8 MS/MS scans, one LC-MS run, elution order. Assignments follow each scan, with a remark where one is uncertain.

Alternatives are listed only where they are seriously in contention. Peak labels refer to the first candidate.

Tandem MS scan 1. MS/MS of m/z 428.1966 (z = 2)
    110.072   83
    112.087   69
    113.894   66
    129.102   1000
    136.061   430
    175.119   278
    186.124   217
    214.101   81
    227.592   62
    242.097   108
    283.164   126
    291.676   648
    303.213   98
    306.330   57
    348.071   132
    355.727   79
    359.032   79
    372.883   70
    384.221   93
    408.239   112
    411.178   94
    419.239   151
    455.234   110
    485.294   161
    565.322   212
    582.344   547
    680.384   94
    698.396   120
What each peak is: none
Leading candidate: no confident match

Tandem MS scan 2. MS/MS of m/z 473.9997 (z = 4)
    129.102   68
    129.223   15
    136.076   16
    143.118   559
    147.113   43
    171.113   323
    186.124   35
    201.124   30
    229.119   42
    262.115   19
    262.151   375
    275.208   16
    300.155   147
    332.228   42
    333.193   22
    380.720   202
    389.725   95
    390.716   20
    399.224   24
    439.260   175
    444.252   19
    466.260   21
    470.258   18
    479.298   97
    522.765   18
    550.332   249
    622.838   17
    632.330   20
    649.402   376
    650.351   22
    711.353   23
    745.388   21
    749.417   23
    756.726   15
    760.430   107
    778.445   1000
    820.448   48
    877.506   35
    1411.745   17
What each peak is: none
Leading candidate: unknown
Part of the spectrum fits: AVEVAFGKK/2 at m/z 474.78, with 147.11 y1; 171.11 b2; 275.21 y2; 300.16 b3; 332.23 y3; 399.22 b4; 470.26 b5; 479.30 y4; 550.33 y5; 649.40 y6; 778.45 y7

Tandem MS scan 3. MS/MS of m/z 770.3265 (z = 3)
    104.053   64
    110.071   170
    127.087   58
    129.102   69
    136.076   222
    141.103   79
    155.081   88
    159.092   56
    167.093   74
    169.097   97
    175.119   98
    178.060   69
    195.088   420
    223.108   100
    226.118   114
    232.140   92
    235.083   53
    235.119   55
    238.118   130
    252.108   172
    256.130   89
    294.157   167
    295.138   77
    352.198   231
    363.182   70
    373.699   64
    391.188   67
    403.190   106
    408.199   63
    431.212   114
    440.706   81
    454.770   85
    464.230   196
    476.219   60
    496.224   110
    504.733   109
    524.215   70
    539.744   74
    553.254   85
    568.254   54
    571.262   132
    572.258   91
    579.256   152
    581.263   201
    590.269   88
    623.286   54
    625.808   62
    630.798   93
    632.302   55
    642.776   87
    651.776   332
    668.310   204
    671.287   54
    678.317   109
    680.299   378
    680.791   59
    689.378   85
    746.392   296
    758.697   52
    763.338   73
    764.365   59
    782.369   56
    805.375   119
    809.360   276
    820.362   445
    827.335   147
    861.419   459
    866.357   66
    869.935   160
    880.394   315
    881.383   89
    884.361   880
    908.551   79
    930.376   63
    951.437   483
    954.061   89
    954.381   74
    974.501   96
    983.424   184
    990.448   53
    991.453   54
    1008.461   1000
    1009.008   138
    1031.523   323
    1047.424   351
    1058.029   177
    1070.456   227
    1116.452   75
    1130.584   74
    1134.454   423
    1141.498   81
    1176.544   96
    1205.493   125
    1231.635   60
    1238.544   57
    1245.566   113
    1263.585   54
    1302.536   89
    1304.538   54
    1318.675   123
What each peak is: none
Leading candidate: none found

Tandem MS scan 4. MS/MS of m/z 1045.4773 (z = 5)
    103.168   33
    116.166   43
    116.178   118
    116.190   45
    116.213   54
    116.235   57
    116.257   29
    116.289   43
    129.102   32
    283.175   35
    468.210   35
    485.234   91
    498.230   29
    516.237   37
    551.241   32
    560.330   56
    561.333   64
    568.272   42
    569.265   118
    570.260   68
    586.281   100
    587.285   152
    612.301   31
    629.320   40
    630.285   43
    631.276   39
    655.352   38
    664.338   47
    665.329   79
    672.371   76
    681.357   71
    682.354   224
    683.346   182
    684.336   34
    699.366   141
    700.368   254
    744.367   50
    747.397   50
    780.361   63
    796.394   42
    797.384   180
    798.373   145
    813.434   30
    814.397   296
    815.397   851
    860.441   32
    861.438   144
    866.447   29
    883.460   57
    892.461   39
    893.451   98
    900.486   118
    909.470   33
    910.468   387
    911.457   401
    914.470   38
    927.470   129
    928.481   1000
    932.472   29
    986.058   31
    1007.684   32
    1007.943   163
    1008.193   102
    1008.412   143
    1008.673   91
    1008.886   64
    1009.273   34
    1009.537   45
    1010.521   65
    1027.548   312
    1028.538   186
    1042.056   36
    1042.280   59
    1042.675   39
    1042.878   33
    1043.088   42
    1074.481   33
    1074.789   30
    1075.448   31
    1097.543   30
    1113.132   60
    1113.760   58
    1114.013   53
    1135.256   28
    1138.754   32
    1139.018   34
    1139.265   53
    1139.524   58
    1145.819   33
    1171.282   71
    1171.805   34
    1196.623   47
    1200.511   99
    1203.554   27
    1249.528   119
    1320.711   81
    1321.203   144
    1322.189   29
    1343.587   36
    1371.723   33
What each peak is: none
Leading candidate: no peptide assigned

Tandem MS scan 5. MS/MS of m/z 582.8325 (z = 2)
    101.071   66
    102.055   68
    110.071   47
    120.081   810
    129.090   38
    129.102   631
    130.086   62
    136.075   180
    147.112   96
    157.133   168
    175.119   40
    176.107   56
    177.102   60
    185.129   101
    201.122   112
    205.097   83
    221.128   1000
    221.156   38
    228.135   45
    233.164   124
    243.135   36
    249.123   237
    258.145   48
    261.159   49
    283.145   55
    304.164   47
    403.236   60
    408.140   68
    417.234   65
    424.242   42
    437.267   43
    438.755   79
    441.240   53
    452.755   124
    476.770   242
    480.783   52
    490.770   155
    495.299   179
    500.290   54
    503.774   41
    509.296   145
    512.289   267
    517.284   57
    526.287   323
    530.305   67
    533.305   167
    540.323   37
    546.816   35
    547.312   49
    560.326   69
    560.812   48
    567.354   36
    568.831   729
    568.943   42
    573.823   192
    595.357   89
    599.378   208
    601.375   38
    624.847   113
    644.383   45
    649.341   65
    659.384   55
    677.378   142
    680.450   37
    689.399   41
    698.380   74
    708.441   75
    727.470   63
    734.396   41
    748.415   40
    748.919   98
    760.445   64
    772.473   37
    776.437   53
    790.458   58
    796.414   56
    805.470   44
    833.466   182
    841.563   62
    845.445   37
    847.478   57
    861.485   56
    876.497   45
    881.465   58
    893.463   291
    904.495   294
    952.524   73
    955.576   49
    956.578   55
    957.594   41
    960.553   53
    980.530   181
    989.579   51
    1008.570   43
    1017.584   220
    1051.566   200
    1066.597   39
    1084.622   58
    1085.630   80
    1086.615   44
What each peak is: none
Leading candidate: no confident match

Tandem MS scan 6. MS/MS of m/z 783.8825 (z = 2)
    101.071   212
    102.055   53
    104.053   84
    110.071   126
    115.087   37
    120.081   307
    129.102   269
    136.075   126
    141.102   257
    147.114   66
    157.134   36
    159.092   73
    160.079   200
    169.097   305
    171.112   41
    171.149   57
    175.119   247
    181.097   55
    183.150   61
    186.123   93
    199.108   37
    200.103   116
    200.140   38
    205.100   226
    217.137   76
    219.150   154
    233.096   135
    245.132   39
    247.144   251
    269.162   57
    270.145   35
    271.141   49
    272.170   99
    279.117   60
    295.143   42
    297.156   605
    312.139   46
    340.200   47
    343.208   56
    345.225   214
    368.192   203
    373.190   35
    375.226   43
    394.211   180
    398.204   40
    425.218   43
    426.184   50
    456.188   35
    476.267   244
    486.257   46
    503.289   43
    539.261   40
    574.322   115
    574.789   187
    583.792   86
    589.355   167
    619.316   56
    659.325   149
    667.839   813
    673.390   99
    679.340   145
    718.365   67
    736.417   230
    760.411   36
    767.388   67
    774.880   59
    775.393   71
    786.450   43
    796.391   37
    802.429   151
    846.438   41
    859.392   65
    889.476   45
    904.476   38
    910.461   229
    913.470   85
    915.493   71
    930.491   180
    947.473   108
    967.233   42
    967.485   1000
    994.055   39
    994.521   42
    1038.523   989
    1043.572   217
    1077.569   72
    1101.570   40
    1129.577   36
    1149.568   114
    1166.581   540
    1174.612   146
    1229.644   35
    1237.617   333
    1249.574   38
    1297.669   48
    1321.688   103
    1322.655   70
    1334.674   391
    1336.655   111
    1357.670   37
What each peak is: none
Leading candidate: not identified

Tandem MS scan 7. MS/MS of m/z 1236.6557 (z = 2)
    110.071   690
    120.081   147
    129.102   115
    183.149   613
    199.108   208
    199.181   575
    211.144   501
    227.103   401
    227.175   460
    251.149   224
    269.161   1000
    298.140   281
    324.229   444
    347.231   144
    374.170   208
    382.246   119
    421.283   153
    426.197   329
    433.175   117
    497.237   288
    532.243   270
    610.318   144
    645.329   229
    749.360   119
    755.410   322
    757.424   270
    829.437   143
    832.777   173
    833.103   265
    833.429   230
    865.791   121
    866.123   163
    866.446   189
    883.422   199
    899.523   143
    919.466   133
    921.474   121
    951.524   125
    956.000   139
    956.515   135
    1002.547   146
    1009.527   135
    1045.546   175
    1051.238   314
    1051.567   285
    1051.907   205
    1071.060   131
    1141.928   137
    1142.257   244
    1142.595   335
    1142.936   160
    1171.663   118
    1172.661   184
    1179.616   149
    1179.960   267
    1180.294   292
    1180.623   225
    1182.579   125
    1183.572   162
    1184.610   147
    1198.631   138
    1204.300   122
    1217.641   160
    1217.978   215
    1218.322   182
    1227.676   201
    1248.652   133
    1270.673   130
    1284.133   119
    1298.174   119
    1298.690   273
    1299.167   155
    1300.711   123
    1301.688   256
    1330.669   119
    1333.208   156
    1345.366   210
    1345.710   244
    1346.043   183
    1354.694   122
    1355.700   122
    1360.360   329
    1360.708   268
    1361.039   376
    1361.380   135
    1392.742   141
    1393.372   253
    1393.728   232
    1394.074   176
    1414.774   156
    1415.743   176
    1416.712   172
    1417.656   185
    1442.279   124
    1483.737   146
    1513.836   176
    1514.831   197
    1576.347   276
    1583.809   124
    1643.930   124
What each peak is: none
Leading candidate: unidentified
Part of the spectrum fits: ATMEVILATKIEGLGAEADLVTVK/2 at m/z 1236.69, with 347.23 y3; 433.18 b4; 532.24 b5; 645.33 b6; 1002.55 y10; 1300.71 b12; 1301.69 y13; 1414.77 y14; 1643.93 y16

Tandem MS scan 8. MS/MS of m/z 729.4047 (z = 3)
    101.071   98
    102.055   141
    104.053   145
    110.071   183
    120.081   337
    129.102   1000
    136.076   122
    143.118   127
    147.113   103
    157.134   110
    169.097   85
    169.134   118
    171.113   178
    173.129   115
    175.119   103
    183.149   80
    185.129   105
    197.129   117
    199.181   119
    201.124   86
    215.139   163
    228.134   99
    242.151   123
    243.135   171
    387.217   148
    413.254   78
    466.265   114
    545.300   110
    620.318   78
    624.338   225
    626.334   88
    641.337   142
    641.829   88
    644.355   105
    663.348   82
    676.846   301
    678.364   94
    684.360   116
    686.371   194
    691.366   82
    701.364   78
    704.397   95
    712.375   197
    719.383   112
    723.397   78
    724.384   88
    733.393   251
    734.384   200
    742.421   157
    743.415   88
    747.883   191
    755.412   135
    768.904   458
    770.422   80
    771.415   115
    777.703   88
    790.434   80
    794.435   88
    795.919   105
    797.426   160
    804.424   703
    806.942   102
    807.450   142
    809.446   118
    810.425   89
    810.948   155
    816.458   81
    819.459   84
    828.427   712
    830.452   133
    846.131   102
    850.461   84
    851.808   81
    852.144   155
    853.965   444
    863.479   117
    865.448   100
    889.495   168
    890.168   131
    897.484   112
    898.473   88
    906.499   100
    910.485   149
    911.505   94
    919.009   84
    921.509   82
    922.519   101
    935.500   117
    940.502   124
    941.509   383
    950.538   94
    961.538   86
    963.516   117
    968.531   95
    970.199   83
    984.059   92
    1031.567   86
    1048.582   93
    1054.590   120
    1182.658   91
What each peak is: none
Leading candidate: none found

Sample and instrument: The sample originates from Akkermansia muciniphila ATCC BAA-835. Experimental condition: strain: MucT (ATCC BAA-835); material: cells; medium: basal medium; treatment: vehicle control; time: 12 h. The proteins underwent trypsin digestion. The peptide ions were fragmented by HCD; the mass spectrometer was Orbitrap Exploris 480.